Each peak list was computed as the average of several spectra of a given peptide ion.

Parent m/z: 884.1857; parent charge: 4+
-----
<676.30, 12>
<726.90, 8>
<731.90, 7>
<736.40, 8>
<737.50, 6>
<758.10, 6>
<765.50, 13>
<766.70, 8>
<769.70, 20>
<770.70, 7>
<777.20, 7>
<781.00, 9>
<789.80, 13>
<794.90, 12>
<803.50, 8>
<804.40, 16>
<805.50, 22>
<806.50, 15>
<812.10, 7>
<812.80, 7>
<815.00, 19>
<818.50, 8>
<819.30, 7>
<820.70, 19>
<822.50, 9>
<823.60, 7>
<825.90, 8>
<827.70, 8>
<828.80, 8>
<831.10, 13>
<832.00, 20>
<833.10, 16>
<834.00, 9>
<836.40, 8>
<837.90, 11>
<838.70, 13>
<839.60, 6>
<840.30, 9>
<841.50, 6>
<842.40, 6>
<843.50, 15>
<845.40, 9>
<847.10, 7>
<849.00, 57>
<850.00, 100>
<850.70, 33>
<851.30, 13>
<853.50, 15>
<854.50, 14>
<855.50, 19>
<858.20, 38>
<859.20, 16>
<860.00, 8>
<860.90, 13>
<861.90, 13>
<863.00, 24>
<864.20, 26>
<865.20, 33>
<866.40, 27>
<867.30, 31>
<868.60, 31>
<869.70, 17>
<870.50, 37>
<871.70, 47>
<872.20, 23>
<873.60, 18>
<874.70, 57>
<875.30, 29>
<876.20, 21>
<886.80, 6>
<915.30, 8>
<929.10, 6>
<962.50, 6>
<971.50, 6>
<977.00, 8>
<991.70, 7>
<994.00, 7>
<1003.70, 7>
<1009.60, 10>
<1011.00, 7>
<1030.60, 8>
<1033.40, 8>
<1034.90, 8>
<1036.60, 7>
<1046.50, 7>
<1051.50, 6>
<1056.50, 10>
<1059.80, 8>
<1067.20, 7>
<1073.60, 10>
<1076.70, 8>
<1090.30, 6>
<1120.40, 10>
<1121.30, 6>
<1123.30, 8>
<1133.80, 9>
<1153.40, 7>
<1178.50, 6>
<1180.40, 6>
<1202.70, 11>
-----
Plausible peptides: {"ASLPPKPGTM[Oxidation]AAASSGPASLSSVASSPM[Oxidation]SSSLGTAGQR": "good"}
Modifications: oxidation on M10 and oxidation on M28
Explained intensity: 0%
Bonds covered: 0 of 37
Taxon: Rattus norvegicus
Order not shown by the fragments: A1-R38
Ions assigned: no assignments

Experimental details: organism=Rattus norvegicus. The fragmentation method was CID. Fragment tolerance: 0.5 m/z.